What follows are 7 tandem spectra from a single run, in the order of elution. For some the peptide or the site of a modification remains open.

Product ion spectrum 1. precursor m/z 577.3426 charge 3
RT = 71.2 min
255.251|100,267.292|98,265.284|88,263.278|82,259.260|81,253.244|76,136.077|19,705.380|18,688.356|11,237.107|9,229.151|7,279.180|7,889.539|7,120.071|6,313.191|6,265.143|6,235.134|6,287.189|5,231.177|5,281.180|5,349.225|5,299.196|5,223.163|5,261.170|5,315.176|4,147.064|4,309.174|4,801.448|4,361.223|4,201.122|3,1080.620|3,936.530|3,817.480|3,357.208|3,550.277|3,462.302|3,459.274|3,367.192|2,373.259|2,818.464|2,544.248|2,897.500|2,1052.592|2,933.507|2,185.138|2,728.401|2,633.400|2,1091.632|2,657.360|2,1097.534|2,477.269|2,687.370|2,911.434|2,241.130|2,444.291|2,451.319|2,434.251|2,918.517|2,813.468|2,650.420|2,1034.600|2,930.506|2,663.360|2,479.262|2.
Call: (tmtpro)-REDLVYQAK(tmtpro) (prob. 45%); another sequence or form (prob. 55%)
Marked peaks:
immonium Y	136.077
y_1	451.319
b_5 2+	459.274
y_3-NH3	633.400
y_3	650.420
b_3-H2O	687.370
b_3-NH3	688.356
b_3	705.380
b_4-NH3	801.448
y_4	813.468
b_4	818.464
b_6	1080.620

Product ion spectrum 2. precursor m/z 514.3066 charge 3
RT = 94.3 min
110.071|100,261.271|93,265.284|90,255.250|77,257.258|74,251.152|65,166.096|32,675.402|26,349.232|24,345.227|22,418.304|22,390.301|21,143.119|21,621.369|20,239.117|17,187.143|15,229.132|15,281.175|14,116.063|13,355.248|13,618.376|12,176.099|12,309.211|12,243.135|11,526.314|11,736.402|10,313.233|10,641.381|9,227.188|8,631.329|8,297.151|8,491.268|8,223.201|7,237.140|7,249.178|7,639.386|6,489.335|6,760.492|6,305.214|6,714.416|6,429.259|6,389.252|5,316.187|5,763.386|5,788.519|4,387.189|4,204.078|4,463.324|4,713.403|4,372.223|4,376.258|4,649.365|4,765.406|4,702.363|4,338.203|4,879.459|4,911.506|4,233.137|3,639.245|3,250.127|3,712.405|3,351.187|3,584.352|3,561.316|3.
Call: (tmtpro)-IAEGLNLHTIR (prob. 75%); another sequence or form (prob. 25%)
Marked peaks:
immonium H	110.071
intact tag	305.214
y_3-NH3	372.223
y_3	389.252
a_1	390.301
b_1	418.304
b_2	489.335
y_4	526.314
b_3	618.376
y_5	639.386
b_4	675.402
y_6-NH3	736.402

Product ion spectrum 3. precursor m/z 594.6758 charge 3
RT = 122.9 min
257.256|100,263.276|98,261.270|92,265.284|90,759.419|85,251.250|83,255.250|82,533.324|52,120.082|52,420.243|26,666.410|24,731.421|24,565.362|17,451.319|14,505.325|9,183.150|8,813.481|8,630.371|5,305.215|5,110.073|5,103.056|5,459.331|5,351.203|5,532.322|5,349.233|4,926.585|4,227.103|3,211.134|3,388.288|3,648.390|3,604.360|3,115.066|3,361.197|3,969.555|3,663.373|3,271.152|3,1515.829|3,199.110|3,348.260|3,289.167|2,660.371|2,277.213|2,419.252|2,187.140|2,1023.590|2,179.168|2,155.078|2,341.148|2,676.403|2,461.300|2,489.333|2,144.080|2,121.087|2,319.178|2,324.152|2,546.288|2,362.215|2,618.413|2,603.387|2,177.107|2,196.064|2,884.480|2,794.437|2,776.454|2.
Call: (tmtpro)-DLPEPLFTNK(tmtpro) (prob. 90%)
Formula: C70[13C]14H134N14[15N]4O23 | Share of listed intensity explained: 33% | Residues the ladder does not order: P5-L6
Marked peaks:
immonium F	120.082
immonium F isotope	121.087
intact tag	305.215
int PEP	324.152
b_1	420.243
y_1	451.319
a_2	505.325
b_2	533.324
y_2	565.362
b_3	630.371
y_3	666.410
a_4	731.421
b_4	759.419
y_4	813.481
b_6	969.555

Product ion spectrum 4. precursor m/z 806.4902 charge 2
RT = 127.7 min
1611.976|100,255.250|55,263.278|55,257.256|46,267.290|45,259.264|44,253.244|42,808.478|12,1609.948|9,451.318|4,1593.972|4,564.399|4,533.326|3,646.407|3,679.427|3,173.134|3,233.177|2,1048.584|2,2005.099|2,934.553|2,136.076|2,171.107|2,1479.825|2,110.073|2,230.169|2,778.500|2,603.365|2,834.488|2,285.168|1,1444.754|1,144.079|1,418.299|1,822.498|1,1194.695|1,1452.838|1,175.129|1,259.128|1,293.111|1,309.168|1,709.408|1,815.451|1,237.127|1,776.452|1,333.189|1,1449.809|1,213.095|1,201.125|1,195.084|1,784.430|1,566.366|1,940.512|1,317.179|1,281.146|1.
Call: (tmtpro)-IDLSTVDLK(tmtpro) (prob. 85%); another sequence or form (prob. 15%)
Formula: C60[13C]14H128N12[15N]4O22 | Share of listed intensity explained: 26% | Residues the ladder does not order: S4-T5
Marked peaks:
b_1	418.299
y_1	451.318
b_2	533.326
y_2	564.399
b_3	646.407
y_3	679.427
y_4	778.500
b_5	834.488
b_7	1048.584
y_8	1194.695
parent	1611.976

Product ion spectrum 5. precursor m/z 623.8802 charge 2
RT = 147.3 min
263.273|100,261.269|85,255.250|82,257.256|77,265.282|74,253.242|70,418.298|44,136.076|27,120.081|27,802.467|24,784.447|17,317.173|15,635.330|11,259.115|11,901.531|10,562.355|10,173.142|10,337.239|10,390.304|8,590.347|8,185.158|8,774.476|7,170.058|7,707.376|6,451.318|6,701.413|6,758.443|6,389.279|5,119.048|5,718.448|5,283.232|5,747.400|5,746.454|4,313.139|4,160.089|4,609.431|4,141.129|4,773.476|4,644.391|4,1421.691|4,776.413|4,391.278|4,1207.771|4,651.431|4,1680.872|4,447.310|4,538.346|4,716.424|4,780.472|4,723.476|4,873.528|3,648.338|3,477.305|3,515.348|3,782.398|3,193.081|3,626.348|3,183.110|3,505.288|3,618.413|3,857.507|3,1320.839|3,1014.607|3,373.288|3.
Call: (tmtpro)-IPEGTVLTL (prob. 80%); another sequence or form (prob. 20%)
Marked peaks:
a_1	390.304
b_1	418.298
b_2	515.348
b_3	644.391
b_4	701.413
b_5-H2O	784.447
b_5	802.467
a_6	873.528
b_6	901.531
b_7	1014.607

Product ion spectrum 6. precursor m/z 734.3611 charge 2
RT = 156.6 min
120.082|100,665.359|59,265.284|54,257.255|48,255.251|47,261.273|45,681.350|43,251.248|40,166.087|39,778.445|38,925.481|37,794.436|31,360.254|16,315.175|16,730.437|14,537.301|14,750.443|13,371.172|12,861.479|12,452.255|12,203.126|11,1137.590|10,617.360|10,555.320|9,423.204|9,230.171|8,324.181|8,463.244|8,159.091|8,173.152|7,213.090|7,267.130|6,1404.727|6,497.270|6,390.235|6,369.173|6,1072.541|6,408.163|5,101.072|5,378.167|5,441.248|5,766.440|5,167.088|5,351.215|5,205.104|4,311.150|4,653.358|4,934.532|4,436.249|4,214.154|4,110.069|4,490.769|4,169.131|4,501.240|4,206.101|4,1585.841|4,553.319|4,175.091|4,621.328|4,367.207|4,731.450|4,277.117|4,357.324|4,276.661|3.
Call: (tmtpro)-MTQIM(ox)FETF (prob. 98%)
Formula: C60[13C]7H103N11[15N]2O19S2 | Share of listed intensity explained: 37% | Residues the ladder does not order: none
Marked peaks:
immonium Q	101.072
immonium F	120.082
y_1	166.087
y_2	267.130
y_3-H2O	378.167
b_1	436.249
b_2	537.301
b_3	665.359
a_4	750.443
b_4	778.445
b_5-CH4SO	861.479
b_5	925.481
b_6	1072.541
b_7-CH4SO	1137.590

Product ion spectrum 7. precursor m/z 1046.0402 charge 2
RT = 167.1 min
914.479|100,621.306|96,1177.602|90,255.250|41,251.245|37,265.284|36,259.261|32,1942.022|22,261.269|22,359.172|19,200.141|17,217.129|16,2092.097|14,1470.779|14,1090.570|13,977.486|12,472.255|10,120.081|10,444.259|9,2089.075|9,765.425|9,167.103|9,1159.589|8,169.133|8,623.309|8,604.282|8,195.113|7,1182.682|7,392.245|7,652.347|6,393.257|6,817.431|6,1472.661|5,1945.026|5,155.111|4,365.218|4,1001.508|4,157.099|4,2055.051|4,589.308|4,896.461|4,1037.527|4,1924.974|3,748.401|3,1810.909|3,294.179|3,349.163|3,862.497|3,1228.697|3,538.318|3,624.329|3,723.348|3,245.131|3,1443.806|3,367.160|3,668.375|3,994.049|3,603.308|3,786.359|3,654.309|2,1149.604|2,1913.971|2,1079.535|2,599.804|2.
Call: (tmtpro)-SPTTGNDLSPPVPFNLM (prob. 90%)
Formula: C87[13C]7H148N20[15N]2O29S | Share of listed intensity explained: 55% | Residues the ladder does not order: P2-D7, P11-V12, P13-L16
Marked peaks:
immonium F	120.081
int PP	195.113
y_2-H2O	245.131
int PPV	294.179
y_3-H2O	359.172
b_1	392.245
int PFNL	472.255
y_5-NH3	604.282
y_5	621.306
int PPVPFN	652.347
int PVPFNL	668.375
y_7	817.431
y_8	914.479
b_7	977.486
y_9	1001.508
parent-NH3 2+	1037.527
b_8	1090.570
a_9	1149.604
b_9-H2O	1159.589
b_9	1177.602
b_12	1470.779
b_16	1942.022

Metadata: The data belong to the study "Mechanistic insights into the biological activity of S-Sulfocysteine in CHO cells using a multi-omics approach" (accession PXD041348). Sample organism: Cricetulus griseus. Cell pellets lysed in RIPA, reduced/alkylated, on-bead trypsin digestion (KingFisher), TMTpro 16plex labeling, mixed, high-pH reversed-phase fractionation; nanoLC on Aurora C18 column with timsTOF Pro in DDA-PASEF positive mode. Conditions of this sample: run type: fraction series; strain: CHO-K1 GS; material: cells; extract: tryptic peptides, high pH reversed-phase fraction; fraction: fraction 3. Proteolysis was carried out with trypsin. The instrument was timsTOF Pro.